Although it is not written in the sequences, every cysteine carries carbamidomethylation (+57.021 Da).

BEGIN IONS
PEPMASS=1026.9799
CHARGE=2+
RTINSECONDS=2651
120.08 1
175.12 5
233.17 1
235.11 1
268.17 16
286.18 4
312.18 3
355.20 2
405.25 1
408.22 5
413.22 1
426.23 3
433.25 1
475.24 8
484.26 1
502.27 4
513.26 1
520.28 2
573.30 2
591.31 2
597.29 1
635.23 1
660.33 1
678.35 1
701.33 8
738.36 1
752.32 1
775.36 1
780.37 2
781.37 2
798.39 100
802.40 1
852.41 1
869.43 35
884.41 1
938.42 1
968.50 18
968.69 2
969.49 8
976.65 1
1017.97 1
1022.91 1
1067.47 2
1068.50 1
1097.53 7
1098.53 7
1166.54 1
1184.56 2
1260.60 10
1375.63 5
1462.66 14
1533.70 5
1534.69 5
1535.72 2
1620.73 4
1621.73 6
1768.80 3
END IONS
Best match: ATLFSASDYEVAPPEYHR
Confidence in the match: 0.90
PTMs: none; Molecular formula: C93H133N23O30; Precursor error: -6.6 ppm; Share of listed intensity explained: 87%; Cleavages seen: 14 of 17; Measured neutral mass: 2051.945 Da; Stretches of unproven order: A1-L3, P14-E15
Labelled peaks:
120.08: imm. F
175.12: y1
235.11: internal FS
268.17: b3-H2O
286.18: b3
312.18: y2
405.25: a4
433.25: b4
475.24: y3
502.27: b5-H2O
520.28: b5
573.30: b6-H2O
591.31: b6
660.33: b7-H2O
678.35: b7
701.33: y5
775.36: b8-H2O
780.37: y6-H2O
781.37: y6-NH3
798.39: y6
852.41: y7-NH3
869.43: y7
884.41: y15++
938.42: b9-H2O
968.50: y8
1017.97: prec-H2O++
1067.47: b10-H2O
1097.53: y9
1098.53: y9 isotope
1166.54: b11-H2O
1184.56: b11
1260.60: y10
1375.63: y11
1462.66: y12
1533.70: y13
1620.73: y14
1621.73: y14 isotope

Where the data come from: Organism(s): Homo sapiens. Fragmentation was done with HCD.